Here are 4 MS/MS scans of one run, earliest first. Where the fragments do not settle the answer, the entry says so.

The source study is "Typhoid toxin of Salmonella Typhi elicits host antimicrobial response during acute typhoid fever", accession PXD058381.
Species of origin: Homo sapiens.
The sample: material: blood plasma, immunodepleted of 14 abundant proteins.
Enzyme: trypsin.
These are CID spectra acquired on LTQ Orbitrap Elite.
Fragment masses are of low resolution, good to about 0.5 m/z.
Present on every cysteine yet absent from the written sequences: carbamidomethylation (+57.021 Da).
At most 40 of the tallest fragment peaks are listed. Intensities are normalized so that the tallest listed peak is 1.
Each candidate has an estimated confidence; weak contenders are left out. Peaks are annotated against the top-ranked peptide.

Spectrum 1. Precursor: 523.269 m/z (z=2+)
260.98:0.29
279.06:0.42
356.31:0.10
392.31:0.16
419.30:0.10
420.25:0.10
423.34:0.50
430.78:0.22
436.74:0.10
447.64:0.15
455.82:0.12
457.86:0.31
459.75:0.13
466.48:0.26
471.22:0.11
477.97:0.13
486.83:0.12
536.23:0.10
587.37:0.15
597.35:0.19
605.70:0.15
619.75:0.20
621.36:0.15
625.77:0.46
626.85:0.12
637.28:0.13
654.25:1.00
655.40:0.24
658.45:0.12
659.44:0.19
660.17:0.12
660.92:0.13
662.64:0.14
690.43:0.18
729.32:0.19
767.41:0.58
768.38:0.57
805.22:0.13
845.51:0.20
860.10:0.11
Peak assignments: y3 +FEK = 423.34; y5 +SS = 597.35; y6 +G = 654.25; y7 +I = 767.41; b2 +[Formyl]-IH = 279.06; b3 +I = 392.31; b5 +GS = 536.23; y6-NH3 = 637.28; y6 iso1 = 655.40
Top hit: [Formyl]-IHIGSSFEK - 70%; else another sequence or form - 30%

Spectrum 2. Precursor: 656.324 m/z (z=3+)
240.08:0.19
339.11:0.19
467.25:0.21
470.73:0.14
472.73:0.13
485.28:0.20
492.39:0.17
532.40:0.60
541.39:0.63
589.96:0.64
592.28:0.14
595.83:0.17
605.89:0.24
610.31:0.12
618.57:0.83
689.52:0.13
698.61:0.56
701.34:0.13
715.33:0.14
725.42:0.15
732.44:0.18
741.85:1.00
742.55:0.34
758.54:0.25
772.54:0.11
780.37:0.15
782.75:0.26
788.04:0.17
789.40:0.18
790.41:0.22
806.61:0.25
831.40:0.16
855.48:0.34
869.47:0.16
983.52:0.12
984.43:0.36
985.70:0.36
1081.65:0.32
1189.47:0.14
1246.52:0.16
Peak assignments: y5 = 532.40; y7 +LL = 758.54; y9 +PE = 984.43; y10 +P = 1081.65; y10 2+ = 541.39; y11 2+ +P = 589.96; y12 2+ +G = 618.57; y13 2+ +C = 698.61; y14 2+ +S = 741.85; y16 2+ +VQ = 855.48; b4 = 485.28; b6 +SC = 732.44; b7 +G = 789.40; b9 +PP = 983.52; b9 2+ = 492.39; y13-H2O 2+ = 689.52; b2-H2O = 240.08; b4-H2O = 467.25; b6-NH3 = 715.33; b8-NH3 or y8-H2O = 869.47
Top hit: EQVQSCGPPPELLN[Deamidated]GNVK - 85%; else EQVQSCGPPPELLNGN[Deamidated]VK - 15%
Too few site-determining ions to place the modification firmly.

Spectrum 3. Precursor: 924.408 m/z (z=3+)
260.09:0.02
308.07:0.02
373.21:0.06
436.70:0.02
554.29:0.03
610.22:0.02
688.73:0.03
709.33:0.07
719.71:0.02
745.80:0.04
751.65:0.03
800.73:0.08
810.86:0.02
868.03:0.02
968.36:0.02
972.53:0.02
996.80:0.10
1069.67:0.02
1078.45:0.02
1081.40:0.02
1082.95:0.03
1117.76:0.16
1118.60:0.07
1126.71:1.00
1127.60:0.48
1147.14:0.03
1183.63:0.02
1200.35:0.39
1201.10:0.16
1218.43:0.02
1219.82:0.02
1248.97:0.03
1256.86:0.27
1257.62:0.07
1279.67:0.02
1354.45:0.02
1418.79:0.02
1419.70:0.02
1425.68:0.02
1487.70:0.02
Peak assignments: y11 2+ = 709.33; y17 2+ = 996.80; y18 2+ +Y = 1078.45; y19 2+ +P = 1126.71; y19 3+ = 751.65; y20 2+ +F = 1200.35; y20 3+ = 800.73; y21 2+ +L = 1256.86; b2 +CV = 260.09; b3 +L = 373.21; b12 = 1354.45; y19-H2O 2+ = 1117.76; b19-H2O 2+ = 1081.40
Top hit: CVLFPYGGCQGN[Deamidated]GNKFYSEKECR - 35%; else another sequence or form - 65%

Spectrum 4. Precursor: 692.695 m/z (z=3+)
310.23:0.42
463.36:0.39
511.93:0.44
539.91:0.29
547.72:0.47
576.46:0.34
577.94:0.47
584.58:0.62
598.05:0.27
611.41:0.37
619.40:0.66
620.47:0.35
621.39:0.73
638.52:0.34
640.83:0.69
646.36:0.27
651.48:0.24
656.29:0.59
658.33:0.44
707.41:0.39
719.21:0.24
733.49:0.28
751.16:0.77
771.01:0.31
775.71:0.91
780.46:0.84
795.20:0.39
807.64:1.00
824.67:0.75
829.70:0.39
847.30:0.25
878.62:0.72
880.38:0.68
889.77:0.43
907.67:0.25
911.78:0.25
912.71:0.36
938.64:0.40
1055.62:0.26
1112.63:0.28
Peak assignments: y2 +YK = 310.23; y6 = 780.46; y9 2+ +GGK = 511.93; y13 2+ = 751.16; y14 2+ +L = 807.64; y16 2+ +AH = 911.78; b4 = 463.36; b5 +L = 576.46; b6 +M = 707.41; b8 +SL = 907.67; b14 2+ = 771.01; y15 3+ or b11 2+ = 584.58
Top hit: [Formyl]-EPAHLMSLFGGKPM[Oxidation]IIYK - 85%; else another sequence or form - 15%
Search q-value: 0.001